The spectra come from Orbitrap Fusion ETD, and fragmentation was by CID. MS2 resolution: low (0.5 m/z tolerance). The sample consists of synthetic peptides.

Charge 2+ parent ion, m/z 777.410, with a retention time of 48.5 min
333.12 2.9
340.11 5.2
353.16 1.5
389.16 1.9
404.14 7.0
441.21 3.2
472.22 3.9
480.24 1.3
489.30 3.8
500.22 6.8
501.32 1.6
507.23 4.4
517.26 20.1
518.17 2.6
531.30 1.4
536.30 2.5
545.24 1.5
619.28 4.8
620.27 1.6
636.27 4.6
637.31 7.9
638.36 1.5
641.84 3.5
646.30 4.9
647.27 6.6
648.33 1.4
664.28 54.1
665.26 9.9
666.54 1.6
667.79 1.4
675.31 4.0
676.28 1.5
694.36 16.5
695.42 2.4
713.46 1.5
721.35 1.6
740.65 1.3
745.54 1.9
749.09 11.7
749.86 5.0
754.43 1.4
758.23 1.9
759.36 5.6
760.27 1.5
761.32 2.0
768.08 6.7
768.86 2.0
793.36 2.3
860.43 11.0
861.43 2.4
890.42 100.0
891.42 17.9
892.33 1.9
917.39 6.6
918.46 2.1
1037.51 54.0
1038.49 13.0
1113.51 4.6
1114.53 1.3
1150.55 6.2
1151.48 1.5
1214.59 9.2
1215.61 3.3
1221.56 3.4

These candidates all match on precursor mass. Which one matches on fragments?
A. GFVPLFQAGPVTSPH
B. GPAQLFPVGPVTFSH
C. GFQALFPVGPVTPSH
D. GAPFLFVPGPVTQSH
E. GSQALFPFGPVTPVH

C
Matched ions (b and y): 10 for A, 2 for B, 20 for C, 4 for D and 2 for E.

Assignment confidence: very strong
Identified fragments:
m/z 340.11: y3
m/z 441.21: y4
m/z 637.31: y6
m/z 694.36: y7
m/z 793.36: y8
m/z 890.42: y9
m/z 1037.51: y10
m/z 1150.55: y11
m/z 1221.56: y12
m/z 675.31: y13^2
m/z 749.09: y14^2
m/z 333.12: b3
m/z 404.14: b4
m/z 517.26: b5
m/z 664.28: b6
m/z 761.32: b7
m/z 860.43: b8
m/z 917.39: b9
m/z 1113.51: b11
m/z 1214.59: b12
m/z 619.28: y6-H2O
m/z 500.22: b5-NH3
m/z 646.30: b6-H2O
m/z 647.27: b6-NH3
m/z 489.30: a5
m/z 636.27: a6
m/z 501.32: b5-NH3 isotope
m/z 518.17: b5 isotope
m/z 620.27: y6-H2O isotope
m/z 638.36: y6 isotope
m/z 648.33: b6-NH3 isotope
m/z 665.26: b6 isotope
m/z 695.42: y7 isotope
m/z 861.43: b8 isotope
m/z 891.42: y9 isotope
m/z 918.46: b9 isotope
m/z 1038.49: y10 isotope
m/z 1114.53: b11 isotope
m/z 1151.48: y11 isotope
m/z 1215.61: b12 isotope